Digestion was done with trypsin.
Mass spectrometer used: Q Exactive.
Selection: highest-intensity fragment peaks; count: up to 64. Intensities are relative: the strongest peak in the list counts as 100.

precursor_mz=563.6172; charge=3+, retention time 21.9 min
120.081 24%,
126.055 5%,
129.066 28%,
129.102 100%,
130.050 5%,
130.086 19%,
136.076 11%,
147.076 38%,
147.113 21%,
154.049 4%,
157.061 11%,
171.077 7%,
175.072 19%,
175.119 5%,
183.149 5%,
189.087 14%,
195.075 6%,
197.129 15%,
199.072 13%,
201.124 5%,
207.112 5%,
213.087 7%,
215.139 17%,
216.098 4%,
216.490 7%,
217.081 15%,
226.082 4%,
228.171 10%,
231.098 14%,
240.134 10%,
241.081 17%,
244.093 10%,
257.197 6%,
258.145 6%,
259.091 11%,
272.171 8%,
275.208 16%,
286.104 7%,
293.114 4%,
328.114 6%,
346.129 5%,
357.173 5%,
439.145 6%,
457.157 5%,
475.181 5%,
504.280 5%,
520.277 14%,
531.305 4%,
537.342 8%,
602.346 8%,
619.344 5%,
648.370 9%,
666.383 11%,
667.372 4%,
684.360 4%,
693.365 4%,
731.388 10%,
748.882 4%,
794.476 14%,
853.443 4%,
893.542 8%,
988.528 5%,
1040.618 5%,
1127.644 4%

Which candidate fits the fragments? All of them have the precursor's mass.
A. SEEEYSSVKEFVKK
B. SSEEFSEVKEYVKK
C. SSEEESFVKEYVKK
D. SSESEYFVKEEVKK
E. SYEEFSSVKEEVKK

Choice C, SSEEESFVKEYVKK. How many b and y ions does each candidate match? 4 for A, 8 for B, 10 for C, 4 for D and 2 for E.

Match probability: 99%
Interpreted peaks: 120.081 [imm(F)], 129.102 [y1-H2O], 130.086 [y1-NH3], 136.076 [imm(Y)], 147.076 [a2], 147.113 [y1], 157.061 [b2-H2O], 175.072 [b2], 257.197 [y2-H2O], 275.208 [y2], 286.104 [b3-H2O], 504.280 [internal FVKE], 520.277 [internal VKEY], 537.342 [y4], 648.370 [y5-H2O], 666.383 [y5], 684.360 [y11-H2O++], 693.365 [y11++], 748.882 [y12-H2O++], 794.476 [y6], 893.542 [y7], 1040.618 [y8], 1127.644 [y9]